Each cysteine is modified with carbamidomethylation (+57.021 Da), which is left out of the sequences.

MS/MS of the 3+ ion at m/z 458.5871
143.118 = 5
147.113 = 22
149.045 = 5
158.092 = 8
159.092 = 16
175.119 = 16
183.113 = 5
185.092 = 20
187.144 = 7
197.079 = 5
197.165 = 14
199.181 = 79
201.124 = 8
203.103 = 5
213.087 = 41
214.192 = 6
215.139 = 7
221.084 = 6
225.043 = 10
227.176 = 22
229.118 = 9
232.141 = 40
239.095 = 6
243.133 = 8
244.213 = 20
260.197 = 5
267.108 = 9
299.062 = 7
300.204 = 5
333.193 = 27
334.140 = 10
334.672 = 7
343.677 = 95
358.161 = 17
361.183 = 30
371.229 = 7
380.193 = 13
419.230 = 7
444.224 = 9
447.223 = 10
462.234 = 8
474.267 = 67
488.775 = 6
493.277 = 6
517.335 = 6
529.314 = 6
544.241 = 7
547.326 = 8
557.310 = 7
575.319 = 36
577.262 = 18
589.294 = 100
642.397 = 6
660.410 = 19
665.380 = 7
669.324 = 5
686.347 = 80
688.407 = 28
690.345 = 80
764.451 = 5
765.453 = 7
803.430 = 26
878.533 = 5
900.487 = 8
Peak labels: 589.294: y5, 343.677: y6^2, 686.347: y6, 474.267: y4, 213.087: int. PD, 232.141: y2, 575.319: b5, 361.183: y3, 688.407: b6, 185.092: int. PD-CO, 660.410: a6, 358.161: int. DIE, 175.119: y1, 447.223: int. IEFG, 334.140: int. EFG, 229.118: int. DI, 201.124: int. DI-CO, 547.326: a5, 900.487: b8, 158.092: y1-NH3, 243.133: int. IE, 371.229: b3, 557.310: b5-H2O, 215.139: int. IE-CO, 334.672: y6-H2O^2, 214.192: a2, 669.324: y6-NH3
Shortlist:
1) KIEFGLPDIEGR - 99%
Chemical formula: C62H100N16O19 | Theoretical neutral mass: 1372.7351 Da | Mass error: +3.2 ppm | Intensity explained: 58% | Order taken from the database: K1-E3, F4-G5

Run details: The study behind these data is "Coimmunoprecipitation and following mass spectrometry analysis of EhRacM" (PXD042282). The sample comes from Entamoeba histolytica HM-1:IMSS. The proteins had been digested by trypsin. Instrument of acquisition: Orbitrap Fusion Lumos.